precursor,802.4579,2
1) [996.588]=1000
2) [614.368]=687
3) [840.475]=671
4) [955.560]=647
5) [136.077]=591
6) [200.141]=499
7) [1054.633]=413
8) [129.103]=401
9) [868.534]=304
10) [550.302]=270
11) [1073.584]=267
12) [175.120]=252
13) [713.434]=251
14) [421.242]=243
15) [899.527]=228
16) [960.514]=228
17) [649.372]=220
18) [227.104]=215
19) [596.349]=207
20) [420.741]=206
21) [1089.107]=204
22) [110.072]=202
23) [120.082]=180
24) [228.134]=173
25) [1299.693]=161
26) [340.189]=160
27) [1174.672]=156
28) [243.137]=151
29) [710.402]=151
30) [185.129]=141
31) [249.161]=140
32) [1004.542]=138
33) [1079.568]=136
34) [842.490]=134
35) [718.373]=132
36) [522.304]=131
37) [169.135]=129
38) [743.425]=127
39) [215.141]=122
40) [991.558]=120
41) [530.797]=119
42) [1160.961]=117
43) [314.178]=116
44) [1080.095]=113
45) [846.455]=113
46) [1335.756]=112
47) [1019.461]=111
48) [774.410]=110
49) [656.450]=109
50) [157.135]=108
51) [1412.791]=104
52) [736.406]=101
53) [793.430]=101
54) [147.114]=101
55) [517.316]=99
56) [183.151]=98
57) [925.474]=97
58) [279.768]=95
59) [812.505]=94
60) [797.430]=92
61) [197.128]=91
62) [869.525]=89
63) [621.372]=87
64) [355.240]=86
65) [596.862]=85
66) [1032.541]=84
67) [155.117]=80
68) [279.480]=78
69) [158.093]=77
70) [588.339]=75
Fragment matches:
110.072 → immonium H
157.135 → a2
158.093 → y1-NH3
175.120 → y1
185.129 → b2
522.304 → a5
550.302 → b5
596.349 → y11++
621.372 → a6
649.372 → b6
656.450 → y6
710.402 → y13++
736.406 → b7
868.534 → y8
955.560 → y9
1054.633 → y10
1174.672 → y11-NH3
Peptide candidates:
- LALDHVSPDLAALLR, 90%
Molecular formula: C72H122N20O21
Monoisotopic mass: 1602.9093 Da
Mass error: -5.0 ppm
Intensity explained: 26%
Backbone bonds with an ion: 7 of 14
Protein: Anti-anti-sigma factor (C3Y92_01655, A0A4P6HI31)
Observed mass: 1602.901 Da
Stretches of unproven order: L1-A2, L3-D4, P8-D9, L10-L14
Likely interfering peptide: INKPGGVYMLPELPSVVPGALTR (3+), giving b2 228.134, y5 517.316, y6 614.368, y7 713.434, y8 812.505, y10 996.588, b10 1073.584, b12 1299.693

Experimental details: The sample: material: cells; genotype: wild type; treatment: electron donor: methanol; dose: 20 mM; medium: sulfate basal medium with cobalt and vitamin B12; time: mid-exponential phase. enzyme=trypsin. Instrument: Orbitrap Exploris 480; fragmentation: HCD.